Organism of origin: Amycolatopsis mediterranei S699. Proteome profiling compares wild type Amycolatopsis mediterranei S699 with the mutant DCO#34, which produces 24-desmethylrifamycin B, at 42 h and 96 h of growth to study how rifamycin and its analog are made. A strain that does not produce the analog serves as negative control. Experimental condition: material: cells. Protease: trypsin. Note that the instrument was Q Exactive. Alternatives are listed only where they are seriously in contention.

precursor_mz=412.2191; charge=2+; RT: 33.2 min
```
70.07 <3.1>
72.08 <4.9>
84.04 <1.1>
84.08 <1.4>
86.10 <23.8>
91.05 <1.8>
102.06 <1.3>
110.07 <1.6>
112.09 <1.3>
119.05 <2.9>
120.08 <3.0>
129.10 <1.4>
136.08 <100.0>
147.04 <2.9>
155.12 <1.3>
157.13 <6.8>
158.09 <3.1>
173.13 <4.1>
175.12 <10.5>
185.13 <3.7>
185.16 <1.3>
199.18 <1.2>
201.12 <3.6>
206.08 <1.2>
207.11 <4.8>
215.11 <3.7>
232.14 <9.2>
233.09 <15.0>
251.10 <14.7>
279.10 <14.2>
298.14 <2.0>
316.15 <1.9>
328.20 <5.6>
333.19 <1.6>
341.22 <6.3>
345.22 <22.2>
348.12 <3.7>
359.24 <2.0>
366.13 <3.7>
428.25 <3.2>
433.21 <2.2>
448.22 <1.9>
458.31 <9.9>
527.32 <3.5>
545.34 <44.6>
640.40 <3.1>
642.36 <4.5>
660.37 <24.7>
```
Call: YDSILGR
Estimated probability: 99%
Other candidates: none in contention
Modifications: none; Formula: C36H58N10O12; Bonds covered: 6 of 6; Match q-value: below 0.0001; Protein: Glyceraldehyde-3-phosphate dehydrogenase (RAM_14220, A0A9R0NVE4); Residues: 48-54; Taxon: Amycolatopsis mediterranei
Peak labels: Imm-L/I 86.10, Imm-R-NH3 112.09, Imm-Y 136.08, y1-NH3 158.09, int(SI-CO) 173.13, y1 175.12, int(SI) 201.12, y2-NH3 215.11, y2 232.14, a2 251.10, b2 279.10, int(DSI-H2O) 298.14, int(DSI) 316.15, y3-NH3 328.20, y3 345.22, b3-H2O 348.12, b3 366.13, y4 458.31, y5 545.34, y6-H2O 642.36, y6 660.37